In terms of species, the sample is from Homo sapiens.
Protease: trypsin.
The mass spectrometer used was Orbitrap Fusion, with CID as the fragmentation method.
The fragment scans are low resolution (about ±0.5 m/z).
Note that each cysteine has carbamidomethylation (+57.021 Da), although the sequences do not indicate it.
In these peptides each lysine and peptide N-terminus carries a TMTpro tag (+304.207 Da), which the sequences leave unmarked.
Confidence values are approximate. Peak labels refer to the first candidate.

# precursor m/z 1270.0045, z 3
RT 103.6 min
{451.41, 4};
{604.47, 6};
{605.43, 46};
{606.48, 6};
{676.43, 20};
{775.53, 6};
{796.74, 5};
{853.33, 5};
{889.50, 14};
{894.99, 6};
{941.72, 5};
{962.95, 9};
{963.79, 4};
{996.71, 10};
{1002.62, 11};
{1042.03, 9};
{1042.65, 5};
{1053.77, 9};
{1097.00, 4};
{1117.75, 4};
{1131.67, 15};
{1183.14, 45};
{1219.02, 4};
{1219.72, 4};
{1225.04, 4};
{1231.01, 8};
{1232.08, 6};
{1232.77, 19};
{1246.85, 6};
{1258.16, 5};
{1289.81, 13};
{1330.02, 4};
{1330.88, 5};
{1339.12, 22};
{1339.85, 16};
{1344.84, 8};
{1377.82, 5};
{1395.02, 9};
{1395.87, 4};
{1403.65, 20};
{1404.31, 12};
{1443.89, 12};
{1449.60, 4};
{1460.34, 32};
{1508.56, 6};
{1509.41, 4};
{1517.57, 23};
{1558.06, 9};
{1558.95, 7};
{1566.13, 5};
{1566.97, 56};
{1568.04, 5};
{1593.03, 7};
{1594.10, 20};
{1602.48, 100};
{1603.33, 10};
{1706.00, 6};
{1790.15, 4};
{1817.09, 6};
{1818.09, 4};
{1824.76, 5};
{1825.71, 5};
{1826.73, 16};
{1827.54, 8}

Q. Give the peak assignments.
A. {"451.41": "y1", "605.43": "y3", "676.43": "y4", "775.53": "y5", "889.50": "y6", "1002.62": "y7", "1131.67": "y8", "1344.84": "y10", "1443.89": "y11", "1817.09": "y15", "1117.75": "b4", "1246.85": "b5", "1377.82": "b6", "1706.00": "b9", "996.71": "b12++", "1053.77": "b13++", "1097.00": "b14++", "1183.14": "b16++", "1232.77": "b17++", "1289.81": "b18++", "1339.12": "b19++", "1403.65": "b20++", "1460.34": "b21++", "1517.57": "b22++", "1566.97": "b23++", "1602.48": "b24++", "1558.06": "b23-H2O++", "1395.02": "b20-H2O++ or b20-NH3++", "606.48": "y3 isotope", "1818.09": "y15 isotope"}

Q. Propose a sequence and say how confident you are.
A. NHKEEMSQLTGQNSGDVNVEINVAPGK (prob. 0.99)

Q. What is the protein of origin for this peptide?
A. Keratin, type I cytoskeletal 9 (KRT9, P35527), residues 291 to 317.